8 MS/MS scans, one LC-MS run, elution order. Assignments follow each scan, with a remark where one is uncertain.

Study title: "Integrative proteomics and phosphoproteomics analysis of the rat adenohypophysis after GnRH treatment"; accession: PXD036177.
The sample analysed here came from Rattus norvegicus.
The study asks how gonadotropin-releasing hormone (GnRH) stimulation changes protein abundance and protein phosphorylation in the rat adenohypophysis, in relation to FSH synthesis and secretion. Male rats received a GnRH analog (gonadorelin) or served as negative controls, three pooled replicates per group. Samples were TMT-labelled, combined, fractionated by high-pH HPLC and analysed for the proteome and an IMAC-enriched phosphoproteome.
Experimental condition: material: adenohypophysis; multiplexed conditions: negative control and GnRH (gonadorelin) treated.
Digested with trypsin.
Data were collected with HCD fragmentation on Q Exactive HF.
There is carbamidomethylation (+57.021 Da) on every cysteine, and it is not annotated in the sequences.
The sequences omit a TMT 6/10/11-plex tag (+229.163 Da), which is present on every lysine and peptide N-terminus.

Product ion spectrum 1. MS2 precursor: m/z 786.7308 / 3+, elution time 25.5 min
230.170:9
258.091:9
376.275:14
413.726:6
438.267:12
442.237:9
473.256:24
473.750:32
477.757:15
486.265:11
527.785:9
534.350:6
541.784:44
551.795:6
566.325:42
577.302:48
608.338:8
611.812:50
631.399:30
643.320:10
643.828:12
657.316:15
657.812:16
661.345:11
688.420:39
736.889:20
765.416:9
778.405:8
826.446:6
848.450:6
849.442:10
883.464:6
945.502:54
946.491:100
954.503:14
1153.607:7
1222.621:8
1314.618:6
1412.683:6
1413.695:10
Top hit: AHQPYGAQACVPCGPGTK at M+1
Certainty: possible
Other possibilities: none in contention
Peak annotations: [(945.502, "y7"), (577.302, "b9^2"), (541.784, "b8^2"), (566.325, "b3"), (688.420, "y5"), (631.399, "y4"), (473.256, "y7^2"), (657.812, "b10^2 iso1"), (477.757, "b7^2"), (657.316, "b10^2"), (954.503, "b7"), (376.275, "y1"), (438.267, "b2"), (1413.695, "b11 iso1"), (230.170, "whole tag"), (442.237, "b6^2"), (258.091, "int. PC"), (1153.607, "b9"), (534.350, "y3"), (848.450, "y6"), (1412.683, "b11"), (826.446, "b5"), (413.726, "b5^2"), (883.464, "b6")]

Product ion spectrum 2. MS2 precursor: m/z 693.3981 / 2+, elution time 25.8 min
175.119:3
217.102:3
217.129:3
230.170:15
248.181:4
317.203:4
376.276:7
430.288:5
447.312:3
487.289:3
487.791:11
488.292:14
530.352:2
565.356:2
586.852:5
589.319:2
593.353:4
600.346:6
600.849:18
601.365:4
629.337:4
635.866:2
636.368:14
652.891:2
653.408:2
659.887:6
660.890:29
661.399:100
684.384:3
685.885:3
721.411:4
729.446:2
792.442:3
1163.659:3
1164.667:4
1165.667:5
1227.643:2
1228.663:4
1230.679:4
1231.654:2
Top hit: SLYQAM[+15.9949]AK
Certainty: probable
Other possibilities: none in contention
Modified residues: oxidation on M6
Precursor mass error: +1.9 ppm
Protein: Serpin H1 (Serpinh1, P29457)
Protein's organism: Rattus norvegicus
Residues the ladder does not order: none
Peak annotations: [(661.399, "precursor-CH4SO^2"), (230.170, "whole tag"), (376.276, "y1"), (430.288, "b2"), (317.203, "b1"), (721.411, "b4"), (593.353, "b3"), (447.312, "y2"), (792.442, "b5"), (530.352, "y3-CH4SO"), (729.446, "y5-CH4SO"), (565.356, "a3")]

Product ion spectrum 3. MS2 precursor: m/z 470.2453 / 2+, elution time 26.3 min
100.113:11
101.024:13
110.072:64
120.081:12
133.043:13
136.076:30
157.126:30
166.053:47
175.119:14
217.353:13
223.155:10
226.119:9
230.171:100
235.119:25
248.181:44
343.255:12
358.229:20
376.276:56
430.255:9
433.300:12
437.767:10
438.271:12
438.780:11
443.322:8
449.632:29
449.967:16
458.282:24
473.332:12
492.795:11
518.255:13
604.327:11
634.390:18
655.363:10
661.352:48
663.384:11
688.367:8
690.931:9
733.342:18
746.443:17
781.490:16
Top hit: GPGYGIM[+15.9949]
Certainty: probable
Other possibilities: none in contention
Modified residues: oxidation on M7
Precursor mass error: +2.8 ppm
Protein: 2-oxoisovalerate dehydrogenase subunit alpha, mitochondrial (Bckdha, P11960)
Protein's organism: Rattus norvegicus
Residues the ladder does not order: G1-Y4
Peak annotations: [(230.171, "whole tag"), (661.352, "b5"), (166.053, "y1"), (136.076, "immonium Y"), (604.327, "b4")]

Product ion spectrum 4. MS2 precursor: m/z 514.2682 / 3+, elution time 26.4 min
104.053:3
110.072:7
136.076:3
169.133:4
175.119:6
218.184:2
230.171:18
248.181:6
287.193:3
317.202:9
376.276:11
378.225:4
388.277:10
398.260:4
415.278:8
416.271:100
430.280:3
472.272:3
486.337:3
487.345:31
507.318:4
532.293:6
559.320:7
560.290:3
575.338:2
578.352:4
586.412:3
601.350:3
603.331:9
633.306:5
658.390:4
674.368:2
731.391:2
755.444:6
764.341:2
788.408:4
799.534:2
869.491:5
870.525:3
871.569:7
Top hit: SNN[+0.9840]SMAQAMK
Certainty: possible
Other possibilities: SN[+0.9840]NSMAQAMK (possible)
The site of the modification is ambiguous.
Peak annotations, assuming the first: [(230.171, "whole tag"), (376.276, "y1"), (317.202, "b1"), (633.306, "b4"), (507.318, "y2"), (578.352, "y3"), (104.053, "immonium M"), (764.341, "b5")]

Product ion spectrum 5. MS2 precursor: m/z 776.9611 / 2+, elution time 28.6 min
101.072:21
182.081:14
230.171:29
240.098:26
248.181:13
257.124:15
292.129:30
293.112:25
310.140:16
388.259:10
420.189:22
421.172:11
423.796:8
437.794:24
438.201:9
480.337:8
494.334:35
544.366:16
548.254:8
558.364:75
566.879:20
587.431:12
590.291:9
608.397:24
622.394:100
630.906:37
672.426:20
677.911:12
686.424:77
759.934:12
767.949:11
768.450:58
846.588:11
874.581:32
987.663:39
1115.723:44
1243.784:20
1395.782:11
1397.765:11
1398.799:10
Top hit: KSTVLQQQY
Certainty: confident
Other possibilities: none in contention
Modified residues: only the fixed ones
Precursor mass error: +3.2 ppm
Residues the ladder does not order: S2-V4
Peak annotations: [(622.394, "b7^2"), (686.424, "b8^2"), (558.364, "b6^2"), (768.450, "precursor-NH3^2"), (1115.723, "b6"), (987.663, "b5"), (494.334, "b5^2"), (874.581, "b4"), (292.129, "y2-H2O"), (230.171, "whole tag"), (293.112, "y2-NH3"), (437.794, "b4^2"), (420.189, "y3-H2O"), (101.072, "immonium Q"), (1243.784, "b7"), (310.140, "y2"), (257.124, "int. QQ"), (182.081, "y1"), (677.911, "b8-NH3^2"), (587.431, "b1"), (767.949, "precursor-H2O^2"), (846.588, "a4"), (421.172, "y3-NH3"), (438.201, "y3")]

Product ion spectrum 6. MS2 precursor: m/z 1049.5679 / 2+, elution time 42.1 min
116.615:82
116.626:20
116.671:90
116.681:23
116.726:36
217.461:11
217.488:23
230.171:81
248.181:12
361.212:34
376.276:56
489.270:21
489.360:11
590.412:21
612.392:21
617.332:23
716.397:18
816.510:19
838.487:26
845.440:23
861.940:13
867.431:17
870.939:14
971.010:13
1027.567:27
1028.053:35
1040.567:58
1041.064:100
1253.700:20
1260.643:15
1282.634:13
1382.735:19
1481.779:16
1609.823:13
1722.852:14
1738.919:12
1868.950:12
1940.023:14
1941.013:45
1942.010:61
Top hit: MQQVESSLQPETLK plus a sodium ion in place of a proton (+21.982 Da), site not determined
Certainty: probable
Other possibilities: none in contention
Peak annotations: [(1041.064, "precursor-H2O^2 iso1"), (230.171, "whole tag"), (1040.567, "precursor-H2O^2"), (376.276, "y1"), (361.212, "b1"), (838.487, "y5"), (845.440, "b5"), (617.332, "b3"), (489.270, "b2"), (590.412, "y3"), (1253.700, "y9"), (1382.735, "y10"), (716.397, "b4"), (1260.643, "b9"), (1722.852, "b13"), (489.360, "y2")]

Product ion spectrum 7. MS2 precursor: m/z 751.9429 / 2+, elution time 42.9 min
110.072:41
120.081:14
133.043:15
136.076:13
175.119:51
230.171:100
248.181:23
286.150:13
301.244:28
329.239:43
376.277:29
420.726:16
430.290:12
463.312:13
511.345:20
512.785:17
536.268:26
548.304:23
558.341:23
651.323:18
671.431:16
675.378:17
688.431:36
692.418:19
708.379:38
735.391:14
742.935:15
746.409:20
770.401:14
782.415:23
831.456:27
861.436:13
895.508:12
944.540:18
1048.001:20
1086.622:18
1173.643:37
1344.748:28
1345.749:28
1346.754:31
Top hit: VTQLCLAAIQR at M+1
Certainty: confident
Other possibilities: none in contention
Modified residues: only the fixed ones
Residues the ladder does not order: I9-Q10
Peak annotations: [(230.171, "whole tag"), (175.119, "y1"), (329.239, "b1"), (1173.643, "y10"), (301.244, "a1"), (831.456, "b5"), (558.341, "b3"), (944.540, "b6"), (1086.622, "b8"), (671.431, "b4"), (742.935, "precursor-NH3^2"), (133.043, "immonium C(cam)"), (286.150, "y2-NH3"), (430.290, "b2")]

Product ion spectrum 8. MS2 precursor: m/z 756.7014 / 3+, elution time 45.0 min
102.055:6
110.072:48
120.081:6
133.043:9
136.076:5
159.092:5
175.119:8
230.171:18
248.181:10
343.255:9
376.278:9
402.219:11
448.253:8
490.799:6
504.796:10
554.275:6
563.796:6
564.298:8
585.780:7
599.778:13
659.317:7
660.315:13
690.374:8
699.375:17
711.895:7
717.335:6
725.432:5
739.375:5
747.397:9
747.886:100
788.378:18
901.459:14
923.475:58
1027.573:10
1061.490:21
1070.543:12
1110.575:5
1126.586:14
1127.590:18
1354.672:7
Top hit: GGNSN[+0.9840]GALCHFPFLYNNR
Certainty: likely
Other possibilities: GGN[+0.9840]SNGALCHFPFLYNNR (unlikely)
The site of the modification is ambiguous.
Protein: Fibronectin (Fn1, A0A096P6L8)
Protein's organism: Rattus norvegicus
Peak annotations, assuming the first: [(923.475, "y7"), (110.072, "immonium H"), (1061.490, "b9"), (230.171, "whole tag"), (788.378, "b7"), (901.459, "b8"), (599.778, "b10^2"), (660.315, "b5"), (1070.543, "y8"), (133.043, "immonium C(cam)"), (175.119, "y1"), (120.081, "immonium F"), (717.335, "b6"), (136.076, "immonium Y")]